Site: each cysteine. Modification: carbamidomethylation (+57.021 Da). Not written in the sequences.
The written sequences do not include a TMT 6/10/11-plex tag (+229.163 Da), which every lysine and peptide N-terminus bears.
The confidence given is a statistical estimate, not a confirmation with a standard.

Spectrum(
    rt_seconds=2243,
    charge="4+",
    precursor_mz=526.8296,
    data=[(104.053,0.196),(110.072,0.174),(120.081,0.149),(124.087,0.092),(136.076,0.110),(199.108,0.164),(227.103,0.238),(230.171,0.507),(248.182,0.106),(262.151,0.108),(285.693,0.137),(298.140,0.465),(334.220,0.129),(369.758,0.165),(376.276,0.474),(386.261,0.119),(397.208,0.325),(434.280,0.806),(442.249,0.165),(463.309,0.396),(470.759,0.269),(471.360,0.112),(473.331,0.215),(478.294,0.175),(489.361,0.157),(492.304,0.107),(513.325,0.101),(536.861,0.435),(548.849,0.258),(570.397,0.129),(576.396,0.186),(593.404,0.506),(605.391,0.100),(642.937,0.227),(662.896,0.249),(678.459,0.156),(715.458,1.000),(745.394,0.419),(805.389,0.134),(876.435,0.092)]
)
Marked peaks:
m/z 104.053: Imm-M
m/z 230.171: cleaved tag
m/z 285.693: y(3)++
m/z 334.220: y(4)++
m/z 376.276: y(1)
m/z 473.331: y(2)
m/z 513.325: b(5)++
m/z 548.849: b(6)++
m/z 662.896: b(8)++
Best hit: LKNPNAPMLPPPK
Probability correct: 0.99
Alternative assignments: none close
Modifications: only the fixed ones; Molecular formula: C89[13C]12H169N20[15N]3O22S; Theoretical neutral mass: 2103.2847 Da; Cleavages seen: 7 of 12; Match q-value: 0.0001; Observed mass: 2103.289 Da; Residues whose order the peaks leave open: L1-N5, P7-M8

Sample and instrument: Sample species: Rattus norvegicus. Conditions of this sample: material: adenohypophysis; multiplexed conditions: negative control and GnRH (gonadorelin) treated. The digest was prepared with trypsin. Setup: Q Exactive HF, HCD.